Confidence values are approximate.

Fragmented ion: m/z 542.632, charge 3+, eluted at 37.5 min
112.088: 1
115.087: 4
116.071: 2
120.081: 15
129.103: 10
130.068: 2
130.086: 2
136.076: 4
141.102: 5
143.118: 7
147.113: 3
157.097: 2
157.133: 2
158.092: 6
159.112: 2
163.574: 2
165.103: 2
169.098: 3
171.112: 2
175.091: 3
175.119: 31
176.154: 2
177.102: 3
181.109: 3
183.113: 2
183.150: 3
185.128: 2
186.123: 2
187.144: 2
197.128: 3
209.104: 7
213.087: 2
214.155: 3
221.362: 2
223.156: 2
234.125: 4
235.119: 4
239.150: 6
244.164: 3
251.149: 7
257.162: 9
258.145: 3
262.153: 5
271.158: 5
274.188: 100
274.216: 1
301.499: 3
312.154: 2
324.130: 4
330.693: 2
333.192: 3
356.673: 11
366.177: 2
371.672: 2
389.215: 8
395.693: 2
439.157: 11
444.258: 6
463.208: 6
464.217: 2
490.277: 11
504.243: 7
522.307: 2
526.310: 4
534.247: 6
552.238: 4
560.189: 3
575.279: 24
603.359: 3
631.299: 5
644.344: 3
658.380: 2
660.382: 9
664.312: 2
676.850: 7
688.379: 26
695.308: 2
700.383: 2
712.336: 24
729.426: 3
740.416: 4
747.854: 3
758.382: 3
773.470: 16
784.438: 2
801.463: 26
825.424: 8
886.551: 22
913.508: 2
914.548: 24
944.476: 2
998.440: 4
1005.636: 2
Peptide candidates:
1. VRTSPFLLHADDVR - 0.99
Formula: C72H116N22O21 | Matched intensity: 70% | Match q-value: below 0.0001 | Precursor neutral mass: 1624.874 Da | Order not shown by the fragments: V1-S4
Peak assignments: [(112.088, "immonium R-17"), (120.081, "b2-17^2"), (158.092, "y1-17"), (175.119, "y1"), (181.109, "internal HA-28"), (209.104, "internal HA"), (223.156, "internal LH-28"), (239.150, "b2-17"), (251.149, "internal LH"), (257.162, "y2-17"), (262.153, "b5-18^2"), (271.158, "b5^2"), (274.188, "y2"), (324.130, "internal HAD"), (356.673, "y6^2"), (389.215, "y3"), (439.157, "internal HADD"), (444.258, "b4"), (504.243, "y4"), (526.310, "b9^2"), (575.279, "y5"), (660.382, "a6"), (676.850, "b12^2"), (688.379, "b6"), (695.308, "y6-17"), (712.336, "y6"), (773.470, "a7"), (784.438, "b7-17"), (801.463, "b7"), (825.424, "y7"), (886.551, "a8"), (914.548, "b8")]

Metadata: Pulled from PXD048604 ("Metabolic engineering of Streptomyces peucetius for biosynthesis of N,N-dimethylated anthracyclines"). The sample was taken from Streptomyces peucetius subsp. caesius. The proteins had been digested by trypsin. The spectra come from Q Exactive HF, and fragmentation was by HCD.